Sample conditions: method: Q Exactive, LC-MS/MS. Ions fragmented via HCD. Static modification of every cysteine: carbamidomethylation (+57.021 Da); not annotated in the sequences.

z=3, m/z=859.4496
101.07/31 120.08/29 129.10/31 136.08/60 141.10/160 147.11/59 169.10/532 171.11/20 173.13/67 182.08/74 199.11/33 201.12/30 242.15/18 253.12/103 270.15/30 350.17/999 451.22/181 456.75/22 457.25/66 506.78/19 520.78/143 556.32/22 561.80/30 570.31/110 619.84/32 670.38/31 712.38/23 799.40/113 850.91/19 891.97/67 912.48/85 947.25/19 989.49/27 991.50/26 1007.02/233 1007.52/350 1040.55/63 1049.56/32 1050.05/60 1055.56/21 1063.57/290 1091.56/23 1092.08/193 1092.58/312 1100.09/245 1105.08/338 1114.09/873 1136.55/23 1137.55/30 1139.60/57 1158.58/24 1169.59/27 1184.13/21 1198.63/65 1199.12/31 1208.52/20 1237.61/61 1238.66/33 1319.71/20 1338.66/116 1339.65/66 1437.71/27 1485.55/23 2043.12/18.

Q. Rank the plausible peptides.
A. NRPSSGSLIQVVTTEGRTELTPAY (0.99)

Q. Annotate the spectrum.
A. 101.07 is immonium Q; 136.08 is immonium Y; 141.10 is internal PA-CO; 169.10 is internal PA; 171.11 is internal TP-CO; 173.13 is internal SL-CO; 182.08 is y1; 199.11 is internal TP; 201.12 is internal SL; 242.15 is internal IQ; 253.12 is y2; 270.15 is internal TPA; 350.17 is y3; 451.22 is y4; 456.75 is b9 2+; 520.78 is b10 2+; 561.80 is b11-NH3 2+; 570.31 is b11 2+; 619.84 is b12 2+; 670.38 is b13 2+; 712.38 is b14-NH3 2+; 799.40 is b8; 891.97 is b17 2+; 912.48 is b9; 989.49 is y9-H2O; 1007.02 is b19 2+; 1007.52 is y9; 1040.55 is b10; 1063.57 is b20 2+; 1105.08 is y21 2+; 1114.09 is b21 2+; 1136.55 is y10; 1137.55 is y10 M+1; 1139.60 is b11; 1237.61 is y11; 1338.66 is y12; 1437.71 is y13

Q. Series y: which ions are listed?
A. y1, y2, y3, y4, y9, y10, y11, y12, y13 and y21.

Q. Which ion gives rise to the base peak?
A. The ion y3 gives the peak at m/z 350.17; it corresponds to the last 3 residues (PAY), charge 1+.

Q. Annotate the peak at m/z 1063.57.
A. The peak at m/z 1063.57 is b20 2+: the first 20 residues (NRPSSGSLIQVVTTEGRTEL), charge 2+.

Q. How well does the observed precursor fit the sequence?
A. The m/z should be 859.4487 in theory, so the error is +1.1 ppm.